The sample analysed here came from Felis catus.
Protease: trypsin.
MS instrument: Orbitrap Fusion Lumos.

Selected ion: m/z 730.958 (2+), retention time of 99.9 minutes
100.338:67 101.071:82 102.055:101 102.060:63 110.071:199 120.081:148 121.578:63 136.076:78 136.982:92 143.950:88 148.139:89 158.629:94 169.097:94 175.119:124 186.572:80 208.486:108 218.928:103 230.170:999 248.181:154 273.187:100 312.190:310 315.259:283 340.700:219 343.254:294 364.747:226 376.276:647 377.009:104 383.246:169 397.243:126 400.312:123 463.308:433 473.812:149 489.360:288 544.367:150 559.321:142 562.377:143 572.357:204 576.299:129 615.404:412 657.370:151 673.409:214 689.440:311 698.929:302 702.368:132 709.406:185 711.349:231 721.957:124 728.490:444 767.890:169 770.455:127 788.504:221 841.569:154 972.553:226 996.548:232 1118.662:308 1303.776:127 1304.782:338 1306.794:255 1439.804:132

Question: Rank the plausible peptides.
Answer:
* [TMT6plex]-LTQTVAELK[TMT6plex] - confident

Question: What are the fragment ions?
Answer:
mz,ion
101.071,Q immonium
102.055,E immonium
230.170,cleaved tag
315.259,a1
343.254,b1
376.276,y1
489.360,y2
544.367,a3
572.357,b3
673.409,b4
689.440,y4
721.957,precursor-18^2+
788.504,y5
972.553,b7
1118.662,y8

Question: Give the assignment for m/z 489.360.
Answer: m/z 489.360 represents y2, namely the last 2 residues (LK), charge 1+.